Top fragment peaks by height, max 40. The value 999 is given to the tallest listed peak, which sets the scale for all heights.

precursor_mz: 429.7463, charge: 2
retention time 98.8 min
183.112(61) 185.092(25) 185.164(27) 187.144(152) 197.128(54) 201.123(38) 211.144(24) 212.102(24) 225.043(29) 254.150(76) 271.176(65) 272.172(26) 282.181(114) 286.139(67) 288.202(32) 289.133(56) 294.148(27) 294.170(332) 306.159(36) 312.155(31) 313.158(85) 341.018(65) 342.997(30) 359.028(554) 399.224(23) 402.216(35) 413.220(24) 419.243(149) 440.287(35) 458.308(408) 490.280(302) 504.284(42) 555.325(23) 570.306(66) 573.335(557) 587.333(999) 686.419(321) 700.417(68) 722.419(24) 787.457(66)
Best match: ASLPALMR
Match confidence: 0.95
Chemical formula: C37H67N11O10S; Calculated monoisotopic mass: 857.4793 Da; Precursor mass error: -1.5 ppm; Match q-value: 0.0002; Precursor neutral mass: 857.478 Da; Order not fixed by the main ion series: A1-S2, M7-R8
Peak identities: 183.112 internal SL-H2O; 201.123 internal SL; 211.144 internal LP; 254.150 b3-H2O+; 282.181 internal LPA; 289.133 y2-NH3+; 294.170 y5++; 306.159 y2+; 402.216 y3-NH3+; 413.220 internal PALM; 419.243 y3+; 490.280 y4+; 570.306 y5-NH3+; 587.333 y5+; 700.417 y6+

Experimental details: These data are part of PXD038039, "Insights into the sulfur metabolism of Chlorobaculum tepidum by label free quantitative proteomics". The biological material was derived from Chlorobaculum tepidum TLS. The peptides result from digestion with trypsin. MS2 fragmentation method: HCD.